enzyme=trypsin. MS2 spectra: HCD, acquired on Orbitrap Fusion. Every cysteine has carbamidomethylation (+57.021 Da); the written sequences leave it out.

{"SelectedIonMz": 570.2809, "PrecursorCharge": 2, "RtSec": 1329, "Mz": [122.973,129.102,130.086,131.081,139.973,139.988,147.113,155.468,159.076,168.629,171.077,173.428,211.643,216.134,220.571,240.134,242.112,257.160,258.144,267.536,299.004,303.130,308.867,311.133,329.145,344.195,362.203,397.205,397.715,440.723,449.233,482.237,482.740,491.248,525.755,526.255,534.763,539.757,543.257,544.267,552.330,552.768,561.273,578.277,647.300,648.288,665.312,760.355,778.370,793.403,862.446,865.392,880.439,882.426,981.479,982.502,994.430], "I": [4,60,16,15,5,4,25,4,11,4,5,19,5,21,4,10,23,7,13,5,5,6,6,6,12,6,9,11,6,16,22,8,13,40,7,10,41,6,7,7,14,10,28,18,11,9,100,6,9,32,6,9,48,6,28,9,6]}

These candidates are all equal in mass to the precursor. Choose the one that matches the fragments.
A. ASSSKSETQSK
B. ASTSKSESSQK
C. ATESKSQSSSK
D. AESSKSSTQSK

B; ASTSKSESSQK.

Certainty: high, 99%
Annotation: 147.113 -> y1, 362.203 -> y3, 449.233 -> y4, 578.277 -> y5, 665.312 -> y6, 793.403 -> y7, 397.205 -> y7 2+, 880.439 -> y8, 440.723 -> y8 2+, 981.479 -> y9, 491.248 -> y9 2+, 534.763 -> y10 2+, 159.076 -> b2, 778.370 -> b8, 865.392 -> b9, 129.102 -> y1-H2O, 130.086 -> y1-NH3, 257.160 -> y2-H2O, 258.144 -> y2-NH3, 344.195 -> y3-H2O, 647.300 -> y6-H2O, 648.288 -> y6-NH3, 482.237 -> y9-H2O 2+, 482.740 -> y9-NH3 2+, 525.755 -> y10-H2O 2+, 526.255 -> y10-NH3 2+, 242.112 -> b3-H2O, 329.145 -> b4-H2O, 544.267 -> b6-H2O, 760.355 -> b8-H2O, 131.081 -> a2, 561.273 -> precursor-H2O 2+, 216.134 -> internal SK, 303.130 -> internal SSQ